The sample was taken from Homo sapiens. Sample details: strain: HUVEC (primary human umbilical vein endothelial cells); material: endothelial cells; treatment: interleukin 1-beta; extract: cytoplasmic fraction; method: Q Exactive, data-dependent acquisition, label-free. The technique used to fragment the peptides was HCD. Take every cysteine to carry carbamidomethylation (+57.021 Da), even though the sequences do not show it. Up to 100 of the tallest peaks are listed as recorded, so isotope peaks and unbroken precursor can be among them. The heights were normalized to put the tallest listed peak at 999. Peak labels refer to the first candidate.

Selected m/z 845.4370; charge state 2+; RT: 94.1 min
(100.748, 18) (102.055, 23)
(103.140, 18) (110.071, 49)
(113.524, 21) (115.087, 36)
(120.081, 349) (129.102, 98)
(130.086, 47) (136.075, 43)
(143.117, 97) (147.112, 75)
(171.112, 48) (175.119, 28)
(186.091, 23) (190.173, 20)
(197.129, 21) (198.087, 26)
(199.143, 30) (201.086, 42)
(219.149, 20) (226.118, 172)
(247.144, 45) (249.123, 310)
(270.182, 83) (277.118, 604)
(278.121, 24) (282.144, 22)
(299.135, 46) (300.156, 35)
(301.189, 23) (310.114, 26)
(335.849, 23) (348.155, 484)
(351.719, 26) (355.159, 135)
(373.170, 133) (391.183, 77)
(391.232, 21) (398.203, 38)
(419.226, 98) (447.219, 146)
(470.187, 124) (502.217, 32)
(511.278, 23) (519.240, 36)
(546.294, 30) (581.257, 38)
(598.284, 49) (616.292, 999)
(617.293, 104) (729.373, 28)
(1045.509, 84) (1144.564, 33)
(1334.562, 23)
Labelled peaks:
* 147.11 = y1
* 391.18 = y3
* 519.24 = y4
* 616.29 = y5
* 729.37 = y6
* 1045.51 = y9
* 1144.56 = y10
* 277.12 = b2
* 348.16 = b3
* 447.22 = b4
* 546.29 = b5
* 129.10 = y1-H2O
* 130.09 = y1-NH3
* 373.17 = y3-H2O
* 502.22 = y4-NH3
* 598.28 = y5-H2O
* 249.12 = a2
* 419.23 = a4
* 143.12 = int AV-CO
* 171.11 = int AV
* 199.14 = int VV
* 201.09 = int EA
* 226.12 = int PQ
* 270.18 = int AVV
* 282.14 = int EAV-H2O
* 300.16 = int EAV
* 470.19 = int PQDE
* 102.06 = imm(E)
* 120.08 = imm(F)
* 278.12 = b2 13C
* 617.29 = y5 13C
Proposed peptides: {"FEAVVVTNTIPQDEK": "firm"}
PTMs: none | Elemental formula: C75H120N18O26 | Calculated monoisotopic mass: 1688.8621 Da | Protein match: Ribose-phosphate pyrophosphokinase 3 (PRPS1L1, P21108) | Residues: 266-280 | Taxon: Homo sapiens | Observed mass: 1688.859 Da | Order taken from the database: F1-E2, T7-T9, D13-E14